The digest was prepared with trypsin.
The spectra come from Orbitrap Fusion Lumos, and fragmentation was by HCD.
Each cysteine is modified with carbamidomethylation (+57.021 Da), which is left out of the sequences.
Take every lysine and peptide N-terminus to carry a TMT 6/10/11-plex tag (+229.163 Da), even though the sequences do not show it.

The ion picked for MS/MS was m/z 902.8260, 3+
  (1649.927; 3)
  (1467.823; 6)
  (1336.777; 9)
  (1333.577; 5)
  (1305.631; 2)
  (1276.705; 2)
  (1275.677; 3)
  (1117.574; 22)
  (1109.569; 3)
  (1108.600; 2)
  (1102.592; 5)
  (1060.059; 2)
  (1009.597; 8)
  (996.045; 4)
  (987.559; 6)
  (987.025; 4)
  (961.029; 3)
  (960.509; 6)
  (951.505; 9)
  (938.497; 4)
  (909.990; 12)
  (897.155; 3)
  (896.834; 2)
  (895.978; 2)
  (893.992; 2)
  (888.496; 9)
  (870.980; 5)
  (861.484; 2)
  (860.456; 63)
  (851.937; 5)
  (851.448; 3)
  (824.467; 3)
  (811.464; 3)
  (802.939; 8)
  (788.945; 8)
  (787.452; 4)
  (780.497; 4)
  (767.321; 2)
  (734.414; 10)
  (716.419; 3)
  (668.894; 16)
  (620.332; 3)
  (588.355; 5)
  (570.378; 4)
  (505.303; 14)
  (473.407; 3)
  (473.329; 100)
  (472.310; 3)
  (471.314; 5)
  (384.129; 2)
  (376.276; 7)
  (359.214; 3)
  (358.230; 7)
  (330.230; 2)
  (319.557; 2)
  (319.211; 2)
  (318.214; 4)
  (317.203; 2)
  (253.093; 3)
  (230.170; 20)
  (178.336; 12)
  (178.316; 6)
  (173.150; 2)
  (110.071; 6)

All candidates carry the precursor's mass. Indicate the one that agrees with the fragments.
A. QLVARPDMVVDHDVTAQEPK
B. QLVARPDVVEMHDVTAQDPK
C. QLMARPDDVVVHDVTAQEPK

B fits best. Matched b and y fragment ions: 8 for A, 25 for B and 5 for C.

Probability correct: 99%
Fragment annotation: 473.329 = y2, 860.456 = b13²⁺, 1117.574 = b18²⁺, 230.170 = intact tag, 668.894 = b10²⁺, 505.303 = b7²⁺, 909.990 = b14²⁺, 734.414 = b11²⁺, 951.505 = b15-H2O²⁺, 1336.777 = b10, 888.496 = y6, 802.939 = b12²⁺, 1009.597 = b7, 376.276 = y1, 358.230 = b1, 110.071 = imm H, 1467.823 = b11, 960.509 = b15²⁺, 987.559 = y7, 851.937 = b13-NH3²⁺, 471.314 = b2, 588.355 = y3, 1102.592 = y8, 570.378 = b3, 787.452 = y5, 780.497 = b5-NH3, 987.025 = b16-H2O²⁺, 996.045 = b16²⁺, 253.093 = int(HD), 1109.569 = y18-H2O²⁺, 851.448 = b13-H2O²⁺, 620.332 = y9²⁺, 897.155 = precursor-NH3³⁺, 716.419 = y4, 330.230 = a1, 896.834 = precursor-H2O³⁺, 1060.059 = b17²⁺